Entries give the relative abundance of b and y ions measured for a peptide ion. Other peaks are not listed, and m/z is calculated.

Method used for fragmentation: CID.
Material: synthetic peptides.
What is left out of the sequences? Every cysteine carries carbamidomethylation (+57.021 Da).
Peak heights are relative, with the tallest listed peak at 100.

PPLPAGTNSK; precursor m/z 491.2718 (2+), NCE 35
147.113 ... 2 <y1>
195.113 ... 4 <b2>
234.145 ... 4 <y2>
308.197 ... 26 <b3>
337.677 ... 19 <y7(2+)>
348.188 ... 2 <y3>
394.219 ... 9 <y8(2+)>
405.250 ... 2 <b4>
442.745 ... 22 <y9(2+)>
449.235 ... 3 <y4>
476.287 ... 5 <b5>
506.257 ... 3 <y5>
533.308 ... 2 <b6>
577.294 ... 6 <y6>
634.356 ... 3 <b7>
674.347 ... 100 <y7>
748.399 ... 6 <b8>
787.431 ... 17 <y8>
835.431 ... 7 <b9>
884.484 ... 28 <y9>

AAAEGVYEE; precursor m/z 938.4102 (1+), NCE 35
343.161 ... 1 <b4>
400.183 ... 4 <b5>
440.166 ... 6 <y3>
499.251 ... 53 <b6>
539.235 ... 4 <y4>
596.256 ... 10 <y5>
662.314 ... 63 <b7>
725.299 ... 25 <y6>
791.357 ... 100 <b8>
796.336 ... 29 <y7>
867.373 ... 2 <y8>

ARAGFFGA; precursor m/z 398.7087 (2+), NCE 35
147.076 ... 40 <y2>
228.146 ... 16 <b2>
294.145 ... 33 <y3>
299.183 ... 6 <b3>
325.674 ... 8 <b6(2+)>
354.185 ... 65 <b7(2+)>
356.204 ... 7 <b4>
363.190 ... 5 <y7(2+)>
441.213 ... 3 <y4>
503.272 ... 38 <b5>
569.272 ... 20 <y6>
650.341 ... 100 <b6>
707.362 ... 33 <b7>
725.373 ... 2 <y7>

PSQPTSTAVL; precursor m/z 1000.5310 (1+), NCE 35
313.151 ... 8 <b3>
410.203 ... 1 <b4>
511.251 ... 13 <b5>
598.283 ... 6 <b6>
688.388 ... 47 <y7>
699.331 ... 10 <b7>
770.368 ... 38 <b8>
816.446 ... 16 <y8>
869.436 ... 100 <b9>

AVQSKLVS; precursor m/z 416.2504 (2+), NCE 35
171.113 ... 34 <b2>
205.118 ... 8 <y2>
299.171 ... 21 <b3>
314.195 ... 3 <b6(2+)>
318.202 ... 2 <y3>
331.198 ... 100 <y6(2+)>
363.729 ... 60 <b7(2+)>
380.732 ... 7 <y7(2+)>
386.203 ... 6 <b4>
446.297 ... 7 <y4>
514.298 ... 6 <b5>
533.329 ... 45 <y5>
627.382 ... 28 <b6>
661.388 ... 93 <y6>
726.451 ... 93 <b7>

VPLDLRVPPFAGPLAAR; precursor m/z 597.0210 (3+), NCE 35
197.128 ... 5 <b2>
264.169 ... 17 <y5(2+)>
292.679 ... 7 <y6(2+)>
317.193 ... 7 <y3>
328.198 ... 2 <y7(2+)>
347.716 ... 2 <b6(2+)>
397.250 ... 5 <b7(2+)>
425.239 ... 5 <b4>
430.277 ... 7 <y4>
445.777 ... 14 <b8(2+)>
450.259 ... 2 <y9(2+)>
494.303 ... 7 <b9(2+)>
498.785 ... 88 <y10(2+)>
527.330 ... 29 <y5>
548.319 ... 5 <y11(2+)>
567.837 ... 21 <b10(2+)>
584.352 ... 36 <y6>
626.370 ... 7 <y12(2+)>
631.866 ... 14 <b12(2+)>
655.389 ... 24 <y7>
682.912 ... 38 <y13(2+)>
694.425 ... 12 <b6>
740.425 ... 48 <y14(2+)>
793.493 ... 31 <b7>
796.967 ... 100 <y15(2+)>
802.457 ... 10 <y8>
845.494 ... 38 <y16(2+)>
899.510 ... 12 <y9>
996.562 ... 2 <y10>
1134.667 ... 2 <b10>
1262.726 ... 2 <b12>

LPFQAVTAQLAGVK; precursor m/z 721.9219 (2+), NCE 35
211.144 ... 2 <b2>
246.181 ... 2 <y2>
303.203 ... 9 <y3>
358.213 ... 7 <b3>
374.240 ... 12 <y4>
443.771 ... 2 <y9(2+)>
486.271 ... 17 <b4>
487.324 ... 12 <y5>
543.319 ... 20 <y11(2+)>
557.308 ... 21 <b5>
615.382 ... 19 <y6>
616.854 ... 13 <y12(2+)>
656.377 ... 33 <b6>
665.380 ... 64 <y13(2+)>
686.420 ... 37 <y7>
757.424 ... 6 <b7>
787.467 ... 97 <y8>
828.461 ... 5 <b8>
886.536 ... 85 <y9>
956.520 ... 11 <b9>
957.573 ... 100 <y10>
1069.604 ... 8 <b10>
1085.631 ... 34 <y11>
1140.641 ... 6 <b11>
1197.663 ... 6 <b12>
1232.700 ... 30 <y12>
1296.731 ... 7 <b13>
1329.753 ... 2 <y13>

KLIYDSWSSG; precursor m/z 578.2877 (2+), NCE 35
163.071 ... 2 <y2>
242.186 ... 6 <b2>
250.103 ... 16 <y3>
355.270 ... 47 <b3>
436.183 ... 10 <y4>
453.740 ... 8 <b7(2+)>
497.256 ... 16 <b8(2+)>
518.334 ... 57 <b4>
523.215 ... 57 <y5>
540.772 ... 22 <b9(2+)>
633.361 ... 35 <b5>
638.242 ... 24 <y6>
720.393 ... 20 <b6>
801.305 ... 63 <y7>
906.472 ... 75 <b7>
914.389 ... 12 <y8>
993.504 ... 100 <b8>
1027.473 ... 4 <y9>

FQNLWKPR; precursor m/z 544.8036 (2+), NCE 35
175.119 ... 7 <y1>
272.172 ... 50 <y2>
276.134 ... 29 <b2>
390.177 ... 36 <b3>
400.267 ... 50 <y3>
407.240 ... 14 <y6(2+)>
409.221 ... 7 <b6(2+)>
457.748 ... 7 <b7(2+)>
471.269 ... 36 <y7(2+)>
503.261 ... 21 <b4>
586.346 ... 100 <y4>
689.341 ... 21 <b5>
699.430 ... 29 <y5>
813.473 ... 86 <y6>

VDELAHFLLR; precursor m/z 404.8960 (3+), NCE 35
215.103 ... 3 <b2>
333.166 ... 2 <b6(2+)>
343.211 ... 1 <y5(2+)>
344.145 ... 2 <b3>
378.729 ... 7 <y6(2+)>
435.271 ... 8 <y7(2+)>
499.793 ... 15 <y8(2+)>
548.355 ... 7 <y4>
557.306 ... 100 <y9(2+)>

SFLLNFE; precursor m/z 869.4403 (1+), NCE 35
295.129 ... 9 <y2>
348.192 ... 16 <b3>
409.172 ... 13 <y3>
461.276 ... 16 <b4>
522.256 ... 13 <y4>
575.319 ... 30 <b5>
635.340 ... 28 <y5>
722.387 ... 100 <b6>